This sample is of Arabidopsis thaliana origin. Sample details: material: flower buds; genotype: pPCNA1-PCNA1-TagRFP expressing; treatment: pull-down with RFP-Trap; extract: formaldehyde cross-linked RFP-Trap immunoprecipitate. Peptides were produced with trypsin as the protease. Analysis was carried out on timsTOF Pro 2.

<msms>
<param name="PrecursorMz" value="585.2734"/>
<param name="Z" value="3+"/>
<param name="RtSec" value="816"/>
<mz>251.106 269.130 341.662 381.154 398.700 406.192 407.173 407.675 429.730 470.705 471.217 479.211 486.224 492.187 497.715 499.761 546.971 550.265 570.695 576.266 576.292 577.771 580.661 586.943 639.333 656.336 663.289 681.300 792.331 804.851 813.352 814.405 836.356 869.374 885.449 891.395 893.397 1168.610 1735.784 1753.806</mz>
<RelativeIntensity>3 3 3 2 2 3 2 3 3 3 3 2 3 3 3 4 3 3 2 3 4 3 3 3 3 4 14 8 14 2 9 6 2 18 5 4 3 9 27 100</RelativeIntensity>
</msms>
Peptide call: QLREETGAGMMDC[Carbamidomethyl]KK
Confidence: 90%
Modified residues: carbamidomethylation on C13; Molecular formula: C69H120N22O25S3; Precursor mass error: +1.5 ppm; Measured neutral mass: 1752.798 Da; Order taken from the database: Q1-E5, T6-G7, G9-M10, D12-K15
Assigned peaks: [(398.700, "b(7)-H2O++"), (470.705, "y(8)++"), (550.265, "y(4)"), (656.336, "b(5)"), (663.289, "y(5)-H2O"), (681.300, "y(5)"), (814.405, "b(7)"), (869.374, "y(7)"), (885.449, "b(8)"), (1753.806, "precursor")]